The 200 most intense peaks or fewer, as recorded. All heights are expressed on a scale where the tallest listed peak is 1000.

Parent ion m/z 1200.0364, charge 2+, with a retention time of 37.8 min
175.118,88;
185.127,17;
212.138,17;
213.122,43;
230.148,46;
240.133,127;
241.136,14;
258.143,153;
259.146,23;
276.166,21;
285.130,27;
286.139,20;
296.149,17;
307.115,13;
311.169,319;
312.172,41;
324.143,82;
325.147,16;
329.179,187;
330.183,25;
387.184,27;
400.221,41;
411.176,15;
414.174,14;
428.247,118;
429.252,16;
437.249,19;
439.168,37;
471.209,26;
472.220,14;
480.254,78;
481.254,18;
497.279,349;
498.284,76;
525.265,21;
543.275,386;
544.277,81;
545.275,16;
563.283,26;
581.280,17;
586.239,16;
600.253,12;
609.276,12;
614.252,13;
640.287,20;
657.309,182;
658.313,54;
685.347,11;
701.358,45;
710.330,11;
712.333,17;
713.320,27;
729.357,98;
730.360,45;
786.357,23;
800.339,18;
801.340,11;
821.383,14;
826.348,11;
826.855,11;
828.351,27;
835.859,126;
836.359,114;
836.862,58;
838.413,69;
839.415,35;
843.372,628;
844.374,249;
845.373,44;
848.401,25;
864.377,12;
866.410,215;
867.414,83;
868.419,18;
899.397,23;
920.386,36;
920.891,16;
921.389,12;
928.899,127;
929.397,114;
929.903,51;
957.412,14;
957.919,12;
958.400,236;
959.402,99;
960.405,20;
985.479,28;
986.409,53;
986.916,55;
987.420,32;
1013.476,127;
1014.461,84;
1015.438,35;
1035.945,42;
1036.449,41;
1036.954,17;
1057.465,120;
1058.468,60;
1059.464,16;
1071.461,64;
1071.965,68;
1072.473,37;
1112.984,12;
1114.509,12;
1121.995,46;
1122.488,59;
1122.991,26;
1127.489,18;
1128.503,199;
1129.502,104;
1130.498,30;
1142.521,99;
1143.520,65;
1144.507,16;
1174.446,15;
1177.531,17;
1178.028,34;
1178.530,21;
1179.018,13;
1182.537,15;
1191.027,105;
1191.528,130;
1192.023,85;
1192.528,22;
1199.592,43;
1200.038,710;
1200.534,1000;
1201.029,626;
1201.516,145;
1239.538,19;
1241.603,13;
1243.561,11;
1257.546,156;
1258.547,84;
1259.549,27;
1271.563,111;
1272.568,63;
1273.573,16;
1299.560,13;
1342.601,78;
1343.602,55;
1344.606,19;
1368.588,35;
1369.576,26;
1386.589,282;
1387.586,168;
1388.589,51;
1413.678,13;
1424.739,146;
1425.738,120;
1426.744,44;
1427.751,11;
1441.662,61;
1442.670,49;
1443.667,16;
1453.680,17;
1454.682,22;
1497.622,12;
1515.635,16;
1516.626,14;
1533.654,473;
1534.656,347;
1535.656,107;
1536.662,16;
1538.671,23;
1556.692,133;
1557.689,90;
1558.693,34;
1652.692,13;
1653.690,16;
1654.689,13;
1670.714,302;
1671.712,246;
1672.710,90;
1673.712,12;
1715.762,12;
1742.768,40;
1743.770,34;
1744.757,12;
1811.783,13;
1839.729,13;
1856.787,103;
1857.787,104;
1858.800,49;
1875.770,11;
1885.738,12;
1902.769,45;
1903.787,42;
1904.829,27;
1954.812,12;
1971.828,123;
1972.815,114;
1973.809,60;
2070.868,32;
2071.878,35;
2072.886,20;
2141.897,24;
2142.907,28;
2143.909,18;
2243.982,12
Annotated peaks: 175.12: y1+, 497.28: y4+, 657.31: y5+, 786.36: y6+, 843.37: y7+, 958.40: y8+, 1057.47: y9+, 1128.50: y10+, 1257.55: y11+, 1386.59: y12+, 1533.65: y13+, 1670.71: y14+, 835.86: y14++, 1856.79: y15+, 928.90: y15++, 1971.83: y16+, 986.41: y16++, 2070.87: y17+, 1035.95: y17++, 1071.46: y18++, 1122.00: y19++, 258.14: b2+, 329.18: b3+, 428.25: b4+, 543.28: b5+, 729.36: b6+, 866.41: b7+, 1013.48: b8+, 1142.52: b9+, 1271.56: b10+, 1342.60: b11+, 1441.66: b12+, 1556.69: b13+, 1742.77: b15+, 1902.77: b16+, 1112.98: b19++, 480.25: y4-NH3+, 640.29: y5-NH3+, 826.35: y7-NH3+, 1239.54: y11-H2O+, 1368.59: y12-H2O+, 1515.64: y13-H2O+, 1652.69: y14-H2O+, 1653.69: y14-NH3+, 920.39: y15-NH3++, 240.13: b2-H2O+, 311.17: b3-H2O+, 525.27: b5-H2O+, 848.40: b7-H2O+, 712.33: b12-H2O++, 1538.67: b13-H2O+, 230.15: a2+, 701.36: a6+, 838.41: a7+, 985.48: a8+, 1243.56: a10+, 1413.68: a12+, 1191.03: p-H2O++, 1200.04: p++, 286.14: int. AVD, 296.15: int. WH-CO, 324.14: int. WH, 387.18: int. TAVD, 414.17: int. HFE, 439.17: int. DWH, 471.21: int. WHF, 586.24: int. DWHF, 600.25: int. WHFE, 241.14: b2-H2O+ 13C, 259.15: b2+ 13C, 312.17: b3-H2O+ 13C, 325.15: int. WH 13C, 330.18: b3+ 13C, 429.25: b4+ 13C, 481.25: y4-NH3+ 13C, 498.28: y4+ 13C, 544.28: b5+ 13C, 658.31: y5+ 13C, 730.36: b6+ 13C, 836.36: y14++ 13C, 836.86: y14++ 13C2, 839.42: a7+ 13C, 844.37: y7+ 13C, 845.37: y7+ 13C2, 867.41: b7+ 13C, 868.42: b7+ 13C2, 920.89: y15-NH3++ 13C, 921.39: y15-NH3++ 13C2, 929.40: y15++ 13C, 929.90: y15++ 13C2, 959.40: y8+ 13C, 960.41: y8+ 13C2, 986.92: y16++ 13C, 987.42: y16++ 13C2, 1036.45: y17++ 13C, 1036.95: y17++ 13C2, 1058.47: y9+ 13C, 1059.46: y9+ 13C2, 1071.97: y18++ 13C, 1072.47: y18++ 13C2, 1122.49: y19++ 13C, 1122.99: y19++ 13C2, 1129.50: y10+ 13C, 1130.50: y10+ 13C2, 1143.52: b9+ 13C, 1191.53: p-H2O++ 13C, 1192.02: p-H2O++ 13C2, 1192.53: p-H2O++ 13C3, 1200.53: p++ 13C, 1201.03: p++ 13C2, 1258.55: y11+ 13C, 1259.55: y11+ 13C2, 1272.57: b10+ 13C, 1273.57: b10+ 13C2, 1343.60: b11+ 13C, 1344.61: b11+ 13C2, 1387.59: y12+ 13C, 1388.59: y12+ 13C2, 1442.67: b12+ 13C, 1443.67: b12+ 13C2, 1516.63: y13-H2O+ 13C, 1534.66: y13+ 13C, 1535.66: y13+ 13C2, 1536.66: y13+ 13C3, 1557.69: b13+ 13C, 1558.69: b13+ 13C2, 1654.69: y14-NH3+ 13C, 1671.71: y14+ 13C, 1672.71: y14+ 13C2, 1673.71: y14+ 13C3, 1743.77: b15+ 13C, 1857.79: y15+ 13C, 1858.80: y15+ 13C2, 1903.79: b16+ 13C, 1972.82: y16+ 13C, 1973.81: y16+ 13C2, 2071.88: y17+ 13C, 2072.89: y17+ 13C2
Sequence: (+57.02)-VTAVDWHFEEAVDGEC(+57.02)PPQR
Posterior probability: 0.70
Next best: none
Observed mass: 2398.058 Da

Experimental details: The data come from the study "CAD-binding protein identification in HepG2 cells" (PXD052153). The biological source of the sample is Homo sapiens. Anti-FLAG M2 agarose pull-down of FLAG-CAD from HepG2 cells, washed in ammonium bicarbonate, on-bead DTT/IAA reduction-alkylation and trypsin digestion, C18 cleanup; LC-MS/MS on Q Exactive. Sample conditions: strain: HepG2; material: cell lysate; genotype: stable expression of FLAG-tagged CAD; treatment: pull-down with bait FLAG-CAD; extract: anti-FLAG M2 affinity purification, on-bead tryptic digest. The proteins were cleaved with trypsin. These are HCD spectra acquired on Q Exactive.